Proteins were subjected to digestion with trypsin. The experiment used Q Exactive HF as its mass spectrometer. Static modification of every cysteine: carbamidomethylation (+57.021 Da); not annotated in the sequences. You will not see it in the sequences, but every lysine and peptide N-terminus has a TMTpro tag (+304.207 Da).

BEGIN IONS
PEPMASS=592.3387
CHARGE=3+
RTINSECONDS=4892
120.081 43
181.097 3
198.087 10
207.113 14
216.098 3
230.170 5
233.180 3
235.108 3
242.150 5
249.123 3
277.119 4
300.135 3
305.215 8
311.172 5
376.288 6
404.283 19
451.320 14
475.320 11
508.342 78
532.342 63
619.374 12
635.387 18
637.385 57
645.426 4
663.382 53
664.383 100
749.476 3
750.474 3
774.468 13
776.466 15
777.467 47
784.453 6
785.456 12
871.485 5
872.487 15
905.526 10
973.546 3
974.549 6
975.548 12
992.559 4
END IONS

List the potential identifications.
VAGMLQSFEGK - confident

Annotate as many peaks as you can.
508.342: y2, 532.342: b3, 637.385: y3, 663.382: b4, 120.081: imm(F), 404.283: b1, 635.387: a4, 776.466: b5, 207.113: int SF-28, 451.320: y1, 619.374: y3-18, 475.320: b2, 198.087: int QS-18, 305.215: whole tag, 376.288: a1, 784.453: y4, 871.485: y5, 242.150: int LQ, 277.119: int FE, 235.108: int SF, 249.123: int FE-28, 216.098: int QS, 973.546: b7-18

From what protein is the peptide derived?
NADH-ubiquinone oxidoreductase 75 kDa subunit, mitochondrial (Ndufs1, Q66HF1), residues 326 to 336.

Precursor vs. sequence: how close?
We calculate m/z 592.3388, so the error is -0.1 ppm.

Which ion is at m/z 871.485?
m/z 871.485 is identified as y5, representing the last 5 residues (SFEGK), charge 1+.